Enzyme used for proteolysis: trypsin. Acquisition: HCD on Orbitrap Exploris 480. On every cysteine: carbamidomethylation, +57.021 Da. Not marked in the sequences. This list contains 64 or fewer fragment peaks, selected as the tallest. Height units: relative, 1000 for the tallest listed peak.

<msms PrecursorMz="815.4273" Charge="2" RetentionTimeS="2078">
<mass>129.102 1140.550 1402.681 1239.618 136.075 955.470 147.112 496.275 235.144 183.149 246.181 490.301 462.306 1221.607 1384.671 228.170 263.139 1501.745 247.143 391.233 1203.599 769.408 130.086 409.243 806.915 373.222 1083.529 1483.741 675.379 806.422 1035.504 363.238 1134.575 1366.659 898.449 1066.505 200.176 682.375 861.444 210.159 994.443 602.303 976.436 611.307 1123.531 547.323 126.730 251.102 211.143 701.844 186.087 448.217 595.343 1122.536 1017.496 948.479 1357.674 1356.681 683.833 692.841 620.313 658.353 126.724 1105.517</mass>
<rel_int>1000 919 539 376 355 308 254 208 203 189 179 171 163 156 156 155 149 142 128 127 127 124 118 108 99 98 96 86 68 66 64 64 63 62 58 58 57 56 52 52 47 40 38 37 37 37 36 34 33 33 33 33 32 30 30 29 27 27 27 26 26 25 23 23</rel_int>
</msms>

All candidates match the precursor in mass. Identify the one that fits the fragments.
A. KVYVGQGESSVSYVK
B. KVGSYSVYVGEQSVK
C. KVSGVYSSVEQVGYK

A, i.e. KVYVGQGESSVSYVK. The number of matched b and y ions is 30 for A, 9 for B and 6 for C.

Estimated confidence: firm, 99%
Fragment ions:
m/z 129.102: y1-H2O
m/z 130.086: y1-NH3
m/z 136.075: immonium Y
m/z 147.112: y1
m/z 186.087: GQ internal
m/z 200.176: a2
m/z 210.159: b2-H2O
m/z 211.143: b2-NH3
m/z 228.170: b2
m/z 235.144: VY-CO internal
m/z 246.181: y2
m/z 251.102: SY internal
m/z 263.139: VY internal
m/z 363.238: a3
m/z 373.222: b3-H2O
m/z 391.233: b3
m/z 409.243: y3
m/z 448.217: YVGQ internal
m/z 462.306: a4
m/z 490.301: b4
m/z 496.275: y4
m/z 547.323: b5
m/z 595.343: y5
m/z 602.303: b12-H2O²⁺
m/z 611.307: b12²⁺
m/z 620.313: y12²⁺
m/z 658.353: b6-NH3
m/z 675.379: b6
m/z 682.375: y6
m/z 683.833: b13-H2O²⁺
m/z 692.841: b13²⁺
m/z 701.844: y13²⁺
m/z 769.408: y7
m/z 806.422: p-H2O²⁺
m/z 806.915: p-NH3²⁺
m/z 861.444: b8
m/z 898.449: y8
m/z 948.479: b9
m/z 955.470: y9
m/z 1017.496: b10-H2O
m/z 1035.504: b10
m/z 1066.505: y10-NH3
m/z 1083.529: y10
m/z 1122.536: y11-H2O
m/z 1123.531: y11-NH3
m/z 1134.575: b11
m/z 1140.550: y11
m/z 1203.599: b12-H2O
m/z 1221.607: b12
m/z 1239.618: y12
m/z 1356.681: a13
m/z 1357.674: a13+i
m/z 1366.659: b13-H2O
m/z 1384.671: b13
m/z 1402.681: y13
m/z 1483.741: b14
m/z 1501.745: y14